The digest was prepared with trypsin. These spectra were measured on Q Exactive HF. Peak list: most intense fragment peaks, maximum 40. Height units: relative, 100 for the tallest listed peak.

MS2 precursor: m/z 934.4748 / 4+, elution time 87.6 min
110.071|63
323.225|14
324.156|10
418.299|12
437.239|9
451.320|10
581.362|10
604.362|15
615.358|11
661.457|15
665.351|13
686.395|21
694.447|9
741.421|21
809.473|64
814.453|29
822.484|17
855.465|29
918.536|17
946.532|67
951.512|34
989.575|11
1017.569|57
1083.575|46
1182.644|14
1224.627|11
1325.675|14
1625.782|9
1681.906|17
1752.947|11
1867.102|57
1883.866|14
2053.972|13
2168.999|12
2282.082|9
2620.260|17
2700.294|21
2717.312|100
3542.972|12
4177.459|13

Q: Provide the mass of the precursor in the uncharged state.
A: Applying (m/z − 1.00728) × 4 yields 3733.870 Da.

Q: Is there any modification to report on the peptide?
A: Yes; a TMTpro tag on the N-terminus and carbamidomethylation on C21.

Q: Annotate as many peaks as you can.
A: 615.36 is y6 | 686.40 is y7 +A | 814.45 is y8 +Q | 951.51 is y9 +H | 1224.63 is y11 +C[Carbamidomethyl]L | 1325.68 is y12 +T | 1625.78 is y15 +NGE | 1883.87 is y17 +EE | 2053.97 is y19 +AV | 2169.00 is y20 +D | 2282.08 is y21 +L | 581.36 is b2 +[TMTpro]-YL | 694.45 is b3 +L | 809.47 is b4 +D | 946.53 is b5 +H | 1017.57 is b6 +A | 1681.91 is b12 | 1752.95 is b13 +A | 2700.29 is y25-H2O | 918.54 is a5 | 989.58 is a6 | 324.16 is internal-PPE | 437.24 is internal-PPEI | 665.35 is internal-PPEILD | 110.07 is imm(H)

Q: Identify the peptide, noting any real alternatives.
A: {"[TMTpro]-YLLDHAPPEILDAVEENGETC[Carbamidomethyl]LHQAAALGQR": 0.95}

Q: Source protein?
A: Diacylglycerol kinase zeta (Dgkz, O08560), residues 842 to 872.

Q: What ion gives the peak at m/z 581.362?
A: m/z 581.362 corresponds to b2, i.e. the first 2 residues (YL), charge 1+.

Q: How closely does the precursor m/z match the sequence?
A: The theoretical value, m/z 934.4746, yields a relative error of +0.2 ppm.

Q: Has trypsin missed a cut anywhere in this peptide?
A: It has none.